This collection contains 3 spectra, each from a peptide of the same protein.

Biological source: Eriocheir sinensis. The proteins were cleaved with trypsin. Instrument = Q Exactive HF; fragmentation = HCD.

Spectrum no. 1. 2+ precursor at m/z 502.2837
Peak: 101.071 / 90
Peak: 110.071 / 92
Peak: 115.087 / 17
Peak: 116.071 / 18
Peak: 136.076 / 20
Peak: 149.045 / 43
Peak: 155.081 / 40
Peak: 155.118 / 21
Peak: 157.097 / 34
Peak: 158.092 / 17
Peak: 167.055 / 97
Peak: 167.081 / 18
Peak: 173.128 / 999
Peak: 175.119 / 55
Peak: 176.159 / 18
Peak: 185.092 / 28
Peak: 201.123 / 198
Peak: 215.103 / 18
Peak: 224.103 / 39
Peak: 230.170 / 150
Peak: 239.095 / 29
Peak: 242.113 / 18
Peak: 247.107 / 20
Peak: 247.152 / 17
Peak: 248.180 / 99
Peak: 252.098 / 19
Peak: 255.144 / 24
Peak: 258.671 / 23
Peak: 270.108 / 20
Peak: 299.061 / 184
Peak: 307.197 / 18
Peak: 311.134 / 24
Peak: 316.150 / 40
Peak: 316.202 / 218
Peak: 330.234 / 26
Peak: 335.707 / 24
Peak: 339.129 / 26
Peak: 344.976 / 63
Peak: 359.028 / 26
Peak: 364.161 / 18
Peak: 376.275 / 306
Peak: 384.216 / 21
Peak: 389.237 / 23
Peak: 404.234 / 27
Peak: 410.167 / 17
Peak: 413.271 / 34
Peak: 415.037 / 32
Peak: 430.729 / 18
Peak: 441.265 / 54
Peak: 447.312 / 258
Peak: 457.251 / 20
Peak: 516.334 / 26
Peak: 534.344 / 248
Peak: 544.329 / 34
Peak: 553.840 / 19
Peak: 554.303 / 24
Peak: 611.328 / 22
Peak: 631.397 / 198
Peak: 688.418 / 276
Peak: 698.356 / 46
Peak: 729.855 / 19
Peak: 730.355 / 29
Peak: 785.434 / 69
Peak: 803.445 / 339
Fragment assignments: y1 = 376.275, y2 = 447.312, y3 = 534.344, y4 = 631.397, y4++ = 316.202, y5 = 688.418, y6 = 803.445, b2 = 201.123, b3 = 316.150, y3-H2O = 516.334, y4-H2O++ = 307.197, y5-H2O++ = 335.707, y6-H2O = 785.434, a2 = 173.128, GP internal = 155.081, PS-CO internal = 157.097, PS-H2O internal = 167.081, PS internal = 185.092, VD internal = 215.103, GPS-H2O internal = 224.103, GPS internal = 242.113, DGP internal = 270.108, tag ion = 230.170
Candidate: TVDGPSAK[+229.1629] 99%

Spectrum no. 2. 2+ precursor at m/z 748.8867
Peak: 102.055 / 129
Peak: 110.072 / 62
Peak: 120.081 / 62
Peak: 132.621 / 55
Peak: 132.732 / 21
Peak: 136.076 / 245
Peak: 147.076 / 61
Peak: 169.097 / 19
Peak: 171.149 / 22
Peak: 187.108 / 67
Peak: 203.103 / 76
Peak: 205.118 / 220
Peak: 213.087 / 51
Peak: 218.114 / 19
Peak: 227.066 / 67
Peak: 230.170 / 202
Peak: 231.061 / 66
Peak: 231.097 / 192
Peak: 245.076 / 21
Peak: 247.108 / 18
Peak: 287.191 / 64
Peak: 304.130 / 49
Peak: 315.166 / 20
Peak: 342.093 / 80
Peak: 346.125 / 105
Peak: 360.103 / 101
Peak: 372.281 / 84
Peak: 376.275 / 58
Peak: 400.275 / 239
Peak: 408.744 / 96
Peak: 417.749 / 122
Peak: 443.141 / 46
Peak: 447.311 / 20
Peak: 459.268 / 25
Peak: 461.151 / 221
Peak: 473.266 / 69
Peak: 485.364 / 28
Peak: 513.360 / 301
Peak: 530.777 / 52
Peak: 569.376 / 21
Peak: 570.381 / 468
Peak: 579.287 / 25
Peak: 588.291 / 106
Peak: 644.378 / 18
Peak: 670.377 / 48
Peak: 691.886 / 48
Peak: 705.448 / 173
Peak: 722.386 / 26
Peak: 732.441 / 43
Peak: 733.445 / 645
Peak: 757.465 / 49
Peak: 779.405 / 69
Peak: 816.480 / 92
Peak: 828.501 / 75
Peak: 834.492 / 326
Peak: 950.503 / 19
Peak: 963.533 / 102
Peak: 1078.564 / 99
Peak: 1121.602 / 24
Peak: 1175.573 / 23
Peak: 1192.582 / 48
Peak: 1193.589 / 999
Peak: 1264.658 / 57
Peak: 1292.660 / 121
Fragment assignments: y2 = 205.118, b1 = 287.191, b2 = 400.275, b3 = 513.360, b4 = 570.381, b5 = 733.445, b6 = 834.492, b7 = 963.533, b8 = 1078.564, b9 = 1193.589, b10 = 1292.660, y2-H2O = 187.108, y11-H2O = 1192.582, b6-H2O = 816.480, b9-H2O = 1175.573, a2 = 372.281, a3 = 485.364, a5 = 705.448, a10 = 1264.658, TE-CO internal = 203.103, TE-H2O internal = 213.087, ED-H2O internal = 227.066, DD internal = 231.061, TE internal = 231.097, ED internal = 245.076, EDD-H2O internal = 342.093, TED internal = 346.125, EDD internal = 360.103, TEDD internal = 461.151, immonium E = 102.055, immonium Y = 136.076, tag ion = 230.170
Candidate: [+229.1629]-GILGYTEDDVVS 99%

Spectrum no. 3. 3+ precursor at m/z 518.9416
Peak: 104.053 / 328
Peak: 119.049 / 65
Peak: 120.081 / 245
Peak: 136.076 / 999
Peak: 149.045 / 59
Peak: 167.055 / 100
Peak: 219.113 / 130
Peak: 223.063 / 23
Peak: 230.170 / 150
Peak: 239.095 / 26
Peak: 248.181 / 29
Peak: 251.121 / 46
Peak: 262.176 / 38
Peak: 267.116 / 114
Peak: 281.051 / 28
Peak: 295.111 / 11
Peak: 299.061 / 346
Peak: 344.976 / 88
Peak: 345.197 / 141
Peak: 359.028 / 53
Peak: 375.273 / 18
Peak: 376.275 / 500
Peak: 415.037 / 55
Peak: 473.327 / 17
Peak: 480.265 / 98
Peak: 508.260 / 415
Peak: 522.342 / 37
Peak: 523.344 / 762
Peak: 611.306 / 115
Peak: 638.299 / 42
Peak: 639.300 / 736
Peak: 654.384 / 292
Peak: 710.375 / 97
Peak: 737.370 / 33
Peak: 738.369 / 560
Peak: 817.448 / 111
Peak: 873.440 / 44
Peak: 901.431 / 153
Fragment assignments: y1 = 376.275, y2 = 523.344, y2++ = 262.176, y3 = 654.384, y4 = 817.448, b1 = 345.197, b2 = 508.260, b3 = 639.300, b4 = 738.369, b5 = 901.431, a2 = 480.265, a3 = 611.306, a4 = 710.375, a5 = 873.440, YM-CO internal = 267.116, YM internal = 295.111, immonium M = 104.053, immonium F = 120.081, immonium Y = 136.076, tag ion = 230.170
Candidate: [+229.1629]-DYMVYMFK[+229.1629] 99%

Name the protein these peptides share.
Glyceraldehyde-3-phosphate dehydrogenase (D7RF64).

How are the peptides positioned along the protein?
DYMVYMFK (38-45), TVDGPSAK (184-191), GILGYTEDDVVS (269-280).

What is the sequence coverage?
28 of 333 amino acid residues (8%).